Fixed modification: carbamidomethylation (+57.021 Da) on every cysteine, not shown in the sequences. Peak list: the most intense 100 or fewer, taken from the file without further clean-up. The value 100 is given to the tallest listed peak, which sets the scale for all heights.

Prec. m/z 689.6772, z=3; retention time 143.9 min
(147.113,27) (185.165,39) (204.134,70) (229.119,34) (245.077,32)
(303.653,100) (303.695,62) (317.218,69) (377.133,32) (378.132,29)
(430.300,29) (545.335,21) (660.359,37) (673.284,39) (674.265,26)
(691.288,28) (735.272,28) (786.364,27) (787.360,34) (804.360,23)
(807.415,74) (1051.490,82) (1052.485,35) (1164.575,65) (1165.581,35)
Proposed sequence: MMNVNTIVLDEFDDLLGK, probability 99%
Chemical formula: C90H147N21O30S2
Precursor mass error: +1.6 ppm
Share of listed intensity explained: 76%
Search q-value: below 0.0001
Peaks accounted for: 147.113: y1, 204.134: y2, 317.218: y3, 430.300: y4, 545.335: y5, 660.359: y6, 807.415: y7, 1051.490: y9, 1164.575: y10, 377.133: b3, 691.288: b6, 804.360: b7, 245.077: b2-H2O, 673.284: b6-H2O, 674.265: b6-NH3, 786.364: b7-H2O, 229.119: internal LD, 378.132: internal FDD, 1052.485: y9 isotope, 1165.581: y10 isotope

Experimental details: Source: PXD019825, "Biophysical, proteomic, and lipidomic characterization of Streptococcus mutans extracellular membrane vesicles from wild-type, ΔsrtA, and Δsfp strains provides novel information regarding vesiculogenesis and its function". Sample organism: Streptococcus mutans serotype C. Digestion: trypsin. The experiment used Q Exactive HF as its mass spectrometer.